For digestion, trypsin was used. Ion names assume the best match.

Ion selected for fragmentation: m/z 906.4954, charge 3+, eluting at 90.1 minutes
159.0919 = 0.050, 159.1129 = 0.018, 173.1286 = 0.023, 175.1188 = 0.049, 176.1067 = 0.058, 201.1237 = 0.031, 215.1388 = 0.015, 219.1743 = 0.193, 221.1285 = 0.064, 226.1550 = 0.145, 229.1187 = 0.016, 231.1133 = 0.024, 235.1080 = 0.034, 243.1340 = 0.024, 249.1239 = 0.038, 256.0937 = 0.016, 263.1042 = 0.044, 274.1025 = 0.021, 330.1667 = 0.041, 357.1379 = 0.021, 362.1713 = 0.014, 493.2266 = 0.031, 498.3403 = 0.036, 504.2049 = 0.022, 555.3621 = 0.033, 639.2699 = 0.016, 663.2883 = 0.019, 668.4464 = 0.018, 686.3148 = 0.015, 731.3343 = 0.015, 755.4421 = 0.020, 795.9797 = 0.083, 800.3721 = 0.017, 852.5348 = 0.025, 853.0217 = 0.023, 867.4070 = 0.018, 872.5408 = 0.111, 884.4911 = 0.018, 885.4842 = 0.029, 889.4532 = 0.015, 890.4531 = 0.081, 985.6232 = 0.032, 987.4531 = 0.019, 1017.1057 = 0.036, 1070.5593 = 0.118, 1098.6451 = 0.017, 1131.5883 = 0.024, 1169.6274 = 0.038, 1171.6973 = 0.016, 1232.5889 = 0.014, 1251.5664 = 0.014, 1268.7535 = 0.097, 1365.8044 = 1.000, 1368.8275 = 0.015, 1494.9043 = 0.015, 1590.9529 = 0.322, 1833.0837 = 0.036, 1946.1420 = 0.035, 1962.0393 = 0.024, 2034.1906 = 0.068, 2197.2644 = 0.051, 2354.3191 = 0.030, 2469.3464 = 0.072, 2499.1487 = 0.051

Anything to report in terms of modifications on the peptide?
No, nothing to report.

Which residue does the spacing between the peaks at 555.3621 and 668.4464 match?
With a residue mass of 113.0841, leucine or isoleucine (L/I) matches the gap of 113.0843.

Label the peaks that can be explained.
m/z 175.1188: y1 +R
m/z 498.3403: y4 +PIL
m/z 555.3621: y5 +G
m/z 668.4464: y6 +L
m/z 872.5408: y8 +GF
m/z 985.6232: y9 +L
m/z 1171.6973: y10 +W
m/z 1268.7535: y11 +P
m/z 1365.8044: y12 +P
m/z 1590.9529: y14 +PK
m/z 795.9797: y14^2
m/z 852.5348: y15^2 +I
m/z 1833.0837: y16 +E
m/z 1946.1420: y17 +I
m/z 1017.1057: y18^2 +S
m/z 1098.6451: y19^2 +Y
m/z 2354.3191: y21 +GT
m/z 2469.3464: y22 +D
m/z 249.1239: b2 +FT
m/z 231.1133: b2-H2O
m/z 504.2049: b5-H2O
m/z 221.1285: a2
m/z 173.1286: internal-SI-CO
m/z 201.1237: internal-SI
m/z 215.1388: internal-IE-CO
m/z 226.1550: internal-PK
m/z 243.1340: internal-IE
m/z 256.0937: internal-TDG-H2O
m/z 274.1025: internal-TDG
m/z 330.1667: internal-SIE
m/z 493.2266: internal-YSIE
m/z 159.0919: W immonium

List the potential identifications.
FTDGTYSIEIPKPPWLGFLGPILR
Confidence in the match: confident

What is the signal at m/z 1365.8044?
That's y12 at m/z 1365.8044, in other words the last 12 residues (PPWLGFLGPILR), charge 1+.